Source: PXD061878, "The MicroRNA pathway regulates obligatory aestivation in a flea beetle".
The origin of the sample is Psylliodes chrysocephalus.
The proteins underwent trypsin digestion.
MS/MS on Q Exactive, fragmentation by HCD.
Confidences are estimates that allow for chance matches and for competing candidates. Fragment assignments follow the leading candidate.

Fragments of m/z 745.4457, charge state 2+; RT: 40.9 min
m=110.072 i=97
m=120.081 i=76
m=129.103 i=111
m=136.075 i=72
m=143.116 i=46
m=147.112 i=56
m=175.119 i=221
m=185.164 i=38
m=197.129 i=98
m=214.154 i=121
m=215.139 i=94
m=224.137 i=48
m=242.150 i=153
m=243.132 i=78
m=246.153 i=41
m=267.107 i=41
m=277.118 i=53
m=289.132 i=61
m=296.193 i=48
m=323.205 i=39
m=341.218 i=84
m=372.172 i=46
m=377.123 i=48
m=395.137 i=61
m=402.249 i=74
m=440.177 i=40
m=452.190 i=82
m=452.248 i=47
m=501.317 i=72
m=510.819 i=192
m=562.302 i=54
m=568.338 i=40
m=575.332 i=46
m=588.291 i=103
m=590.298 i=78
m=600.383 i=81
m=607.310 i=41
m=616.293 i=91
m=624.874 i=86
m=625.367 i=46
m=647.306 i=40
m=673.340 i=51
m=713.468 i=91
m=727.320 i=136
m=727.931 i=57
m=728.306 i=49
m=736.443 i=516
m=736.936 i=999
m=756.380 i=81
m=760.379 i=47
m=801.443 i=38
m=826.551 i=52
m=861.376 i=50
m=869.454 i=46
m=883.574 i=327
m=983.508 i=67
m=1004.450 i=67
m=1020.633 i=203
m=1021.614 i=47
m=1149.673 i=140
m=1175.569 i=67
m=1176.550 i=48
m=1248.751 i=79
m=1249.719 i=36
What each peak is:
175.119 → y1
246.153 → y2
402.249 → y4
501.317 → y5
600.383 → y6
713.468 → y7
826.551 → y8
883.574 → y9
1020.633 → y10
510.819 → y10 2+
1149.673 → y11
1248.751 → y12
624.874 → y12 2+
242.150 → b2
341.218 → b3
224.137 → b2-H2O
323.205 → b3-H2O
452.248 → b4-H2O
590.298 → b5-NH3
214.154 → a2
736.443 → p-H2O 2+
736.936 → p-NH3 2+
267.107 → EH internal
110.072 → immonium H
Possible identities: {"QLVEHGLLVVGVAR": "99%"}
Mods: none
Chemical formula: C67H116N20O18
Monoisotopic mass: 1488.8776 Da
Precursor mass error: -0.5 ppm
Backbone bonds with an ion: 11 of 13
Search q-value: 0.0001
From protein: Farnesol dehydrogenase-like (PSYICH_LOCUS7522, A0A9P0CMN1)
Organism: Psylliodes chrysocephalus
Precursor neutral mass: 1488.877 Da